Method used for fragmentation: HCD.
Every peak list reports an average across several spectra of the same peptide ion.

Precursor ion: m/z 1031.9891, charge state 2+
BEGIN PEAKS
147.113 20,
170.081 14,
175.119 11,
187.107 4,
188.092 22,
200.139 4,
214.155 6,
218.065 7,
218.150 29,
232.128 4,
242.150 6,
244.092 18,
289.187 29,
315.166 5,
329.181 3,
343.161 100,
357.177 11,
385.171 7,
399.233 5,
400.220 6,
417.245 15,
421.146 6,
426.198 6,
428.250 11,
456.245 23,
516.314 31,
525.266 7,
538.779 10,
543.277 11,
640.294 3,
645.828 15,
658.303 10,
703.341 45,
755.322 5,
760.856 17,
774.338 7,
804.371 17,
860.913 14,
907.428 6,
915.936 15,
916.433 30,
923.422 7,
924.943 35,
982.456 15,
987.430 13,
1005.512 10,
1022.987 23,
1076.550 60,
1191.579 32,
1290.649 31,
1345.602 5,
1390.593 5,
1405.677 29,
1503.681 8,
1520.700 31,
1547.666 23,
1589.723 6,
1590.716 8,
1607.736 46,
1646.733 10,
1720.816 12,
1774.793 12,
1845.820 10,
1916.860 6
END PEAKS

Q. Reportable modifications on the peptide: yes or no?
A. Yes, deamidation on N6 and deamidation on N9.

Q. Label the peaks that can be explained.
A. 147.113: y_1 +K | 218.150: y_2 +A | 289.187: y_3 +A | 417.245: y_4 +Q | 516.314: y_5 +V | 1005.512: y_9 | 1076.550: y_10 +A | 538.779: y_10²⁺ | 1191.579: y_11 +N[+0.9840] | 1290.649: y_12 +V | 645.828: y_12²⁺ | 1405.677: y_13 +D | 703.341: y_13²⁺ | 1520.700: y_14 +N[+0.9840] | 760.856: y_14²⁺ | 1607.736: y_15 +S | 804.371: y_15²⁺ | 1720.816: y_16 +L | 860.913: y_16²⁺ | 924.943: y_17²⁺ +Q | 982.456: y_18²⁺ +D | 343.161: b_3 +VDQ | 456.245: b_4 +L | 543.277: b_5 +S | 658.303: b_6 +N[+0.9840] | 987.430: b_9 +DVN[+0.9840] | 1345.602: b_12 +AMR | 1547.666: b_14 +SD | 774.338: b_14²⁺ | 1646.733: b_15 +V | 1774.793: b_16 +Q | 1845.820: b_17 +A | 923.422: b_17²⁺ | 1916.860: b_18 +A | 200.139: y_2-H2O | 399.233: y_4-H2O | 400.220: y_4-NH3 | 1503.681: y_14-NH3 | 1589.723: y_15-H2O | 1590.716: y_15-NH3 | 915.936: y_17-H2O²⁺ | 916.433: y_17-NH3²⁺ | 525.266: b_5-H2O | 640.294: b_6-H2O | 755.322: b_7-H2O | 187.107: a_2 | 315.166: a_3 | 428.250: a_4 | 1022.987: parent-H2O²⁺ | 214.155: internal QL-CO | 242.150: internal QL | 244.092: internal DQ | 329.181: internal QLS | 357.177: internal DQL

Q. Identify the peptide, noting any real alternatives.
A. VDQLSN[+0.9840]DVN[+0.9840]AMRSDVQAAK
Reliability: 99%

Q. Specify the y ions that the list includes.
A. y1, y2, y3, y4, y5, y9, y10, y11, y12, y13, y14, y15, y16, y17 and y18.

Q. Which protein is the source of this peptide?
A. Major outer membrane lipoprotein Lpp (lpp, P69776), residues 41 to 59.

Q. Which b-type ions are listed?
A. b3, b4, b5, b6, b9, b12, b14, b15, b16, b17 and b18.

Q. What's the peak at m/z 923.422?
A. m/z 923.422, ion b_17²⁺, the first 17 residues (VDQLSNDVNAMRSDVQA), charge 2+.